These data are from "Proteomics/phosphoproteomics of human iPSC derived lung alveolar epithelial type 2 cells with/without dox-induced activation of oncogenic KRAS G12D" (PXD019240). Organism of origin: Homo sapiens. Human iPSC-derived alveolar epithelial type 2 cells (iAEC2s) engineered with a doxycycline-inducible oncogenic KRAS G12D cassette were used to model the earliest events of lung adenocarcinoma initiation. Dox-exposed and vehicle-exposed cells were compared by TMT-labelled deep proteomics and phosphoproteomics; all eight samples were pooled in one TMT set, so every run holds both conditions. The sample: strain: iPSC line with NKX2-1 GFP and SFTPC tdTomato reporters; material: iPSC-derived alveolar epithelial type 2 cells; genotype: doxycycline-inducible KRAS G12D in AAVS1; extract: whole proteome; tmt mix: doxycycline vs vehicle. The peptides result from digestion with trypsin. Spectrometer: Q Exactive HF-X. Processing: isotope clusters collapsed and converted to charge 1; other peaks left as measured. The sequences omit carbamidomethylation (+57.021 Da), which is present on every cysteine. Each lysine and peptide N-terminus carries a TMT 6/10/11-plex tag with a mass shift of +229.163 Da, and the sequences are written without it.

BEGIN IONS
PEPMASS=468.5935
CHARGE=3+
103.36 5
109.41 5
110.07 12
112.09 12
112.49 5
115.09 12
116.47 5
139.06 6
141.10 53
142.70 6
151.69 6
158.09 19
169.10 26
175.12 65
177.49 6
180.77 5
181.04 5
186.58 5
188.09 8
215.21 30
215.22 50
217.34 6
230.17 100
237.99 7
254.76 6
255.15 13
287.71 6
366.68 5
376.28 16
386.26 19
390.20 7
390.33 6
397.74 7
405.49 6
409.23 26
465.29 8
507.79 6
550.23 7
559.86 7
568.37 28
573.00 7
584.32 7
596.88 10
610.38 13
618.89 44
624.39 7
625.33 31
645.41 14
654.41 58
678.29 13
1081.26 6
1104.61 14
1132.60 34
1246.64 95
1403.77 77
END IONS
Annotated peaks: [(175.12, "y1"), (507.79, "y6(2+)"), (390.20, "b1"), (550.23, "b2"), (678.29, "b3"), (1132.60, "b5"), (158.09, "y1-NH3"), (255.15, "y2-NH3"), (1104.61, "a5"), (1403.77, "precursor"), (112.09, "imm R-NH3"), (230.17, "whole tag")]
Best match: CCQPKPR (probable)
Mods: only the fixed ones
Molecular formula: C53[13C]8H104N16[15N]2O15S2
Monoisotopic mass: 1402.7579 Da
Mass error: +0.5 ppm
Share of listed intensity explained: 35%
Cleavages seen: 5 of 6
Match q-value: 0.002
Protein: Tyrosine-protein kinase JAK1 (JAK1, P23458)
Location: 543-549
Order not shown by the fragments: P4-K5